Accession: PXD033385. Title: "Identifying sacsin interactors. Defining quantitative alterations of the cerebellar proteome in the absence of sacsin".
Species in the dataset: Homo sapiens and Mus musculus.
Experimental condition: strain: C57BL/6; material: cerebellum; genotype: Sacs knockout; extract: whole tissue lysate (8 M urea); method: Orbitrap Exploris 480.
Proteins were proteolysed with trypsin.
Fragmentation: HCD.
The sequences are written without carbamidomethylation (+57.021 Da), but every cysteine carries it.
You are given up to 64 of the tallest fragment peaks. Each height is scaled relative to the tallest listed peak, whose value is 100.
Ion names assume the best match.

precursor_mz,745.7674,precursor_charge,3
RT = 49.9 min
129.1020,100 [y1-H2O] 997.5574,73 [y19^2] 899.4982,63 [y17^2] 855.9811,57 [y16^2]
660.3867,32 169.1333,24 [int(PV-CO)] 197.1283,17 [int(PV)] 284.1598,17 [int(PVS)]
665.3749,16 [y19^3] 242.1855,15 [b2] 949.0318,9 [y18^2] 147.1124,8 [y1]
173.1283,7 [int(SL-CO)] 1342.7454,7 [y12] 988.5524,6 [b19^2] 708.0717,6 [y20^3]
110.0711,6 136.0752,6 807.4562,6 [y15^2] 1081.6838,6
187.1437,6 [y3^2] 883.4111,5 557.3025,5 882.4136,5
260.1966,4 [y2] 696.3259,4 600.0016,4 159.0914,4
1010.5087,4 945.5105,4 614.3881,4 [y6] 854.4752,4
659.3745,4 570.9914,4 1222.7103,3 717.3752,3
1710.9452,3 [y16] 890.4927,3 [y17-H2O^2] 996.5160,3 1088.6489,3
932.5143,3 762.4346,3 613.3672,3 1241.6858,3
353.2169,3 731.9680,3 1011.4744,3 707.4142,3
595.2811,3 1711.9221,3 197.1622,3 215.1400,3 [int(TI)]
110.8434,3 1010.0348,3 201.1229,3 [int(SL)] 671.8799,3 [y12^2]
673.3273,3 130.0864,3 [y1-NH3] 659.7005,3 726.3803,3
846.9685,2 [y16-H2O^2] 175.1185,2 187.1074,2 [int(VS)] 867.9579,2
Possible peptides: {"LKPVSPGTITCPLRTPGSLLK": "very high, 99%"}
PTMs: only the fixed ones
Molecular formula: C100H175N27O28S
Explained intensity: 75%
Bonds covered: 11 of 20
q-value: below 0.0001
Order not fixed by the main ion series: G7-I9, T10-T15, P16-S18